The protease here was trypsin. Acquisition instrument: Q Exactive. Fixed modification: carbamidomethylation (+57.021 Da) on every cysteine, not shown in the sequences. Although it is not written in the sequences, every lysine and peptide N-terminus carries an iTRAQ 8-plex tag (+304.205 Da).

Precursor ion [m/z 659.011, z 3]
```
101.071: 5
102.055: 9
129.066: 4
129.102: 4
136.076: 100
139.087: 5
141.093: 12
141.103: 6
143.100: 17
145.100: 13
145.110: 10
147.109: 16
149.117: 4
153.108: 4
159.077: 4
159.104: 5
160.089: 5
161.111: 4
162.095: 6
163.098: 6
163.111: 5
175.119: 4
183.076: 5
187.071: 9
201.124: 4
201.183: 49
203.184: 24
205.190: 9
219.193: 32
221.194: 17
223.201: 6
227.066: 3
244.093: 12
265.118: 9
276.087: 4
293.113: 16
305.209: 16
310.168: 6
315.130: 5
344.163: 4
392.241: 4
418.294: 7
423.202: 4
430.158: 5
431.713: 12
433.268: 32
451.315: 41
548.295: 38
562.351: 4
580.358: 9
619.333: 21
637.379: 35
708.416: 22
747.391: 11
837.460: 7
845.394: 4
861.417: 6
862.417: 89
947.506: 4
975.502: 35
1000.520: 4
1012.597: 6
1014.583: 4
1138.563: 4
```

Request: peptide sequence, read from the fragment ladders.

The precursor at m/z 659.011, charge 3+, has a neutral mass of 1974.011 Da.

The y series goes from the C-terminus, and its starting value is water plus a proton (19.018):
y1 451.315: +432.297 = K(+304.21)
y2 580.358: +129.043 = E
y3 637.379: +57.021 = G
y4 708.416: +71.037 = A
y5 837.460: +129.044 = E
y6 1000.520: +163.060 = Y
What remains between the final y ion and the whole peptide (MH+)? 974.50 = a stretch that the mass alone does not identify

The b-ion series, read from the N-terminus, with a start of 1.007 (one proton):
b1 433.268: +432.261 = Q with the terminal +304.21
b2 548.295: +115.027 = D
b3 619.333: +71.038 = A
b4 747.391: +128.058 = Q
b5 862.417: +115.026 = D
b6 975.502: +113.085 = L/I
b7 1138.563: +163.061 = Y

The match is the peptide QDAQDLYEAGEK. Its calculated mass is 1974.016 Da. Note that the steps do not separate L from I.

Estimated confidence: 99%
Ion assignments: 136.076: imm. Y | 862.417: b5+ | 451.315: y1+ | 548.295: b2+ | 637.379: y3+ | 975.502: b6+ | 433.268: b1+ | 708.416: y4+ | 619.333: b3+ | 293.113: int(YE) | 305.209: intact tag | 244.093: int(QD) | 747.391: b4+ | 265.118: int(YE-CO) | 187.071: int(DA) | 580.358: y2+ | 102.055: imm. E | 837.460: y5+ | 101.071: imm. Q | 430.158: int(DAQD) | 315.130: int(DAQ) | 159.077: int(DA-CO) | 1138.563: b7+ | 1000.520: y6+ | 562.351: y2-H2O+ | 129.066: int(AG) | 845.394: b5-NH3+ | 947.506: a6+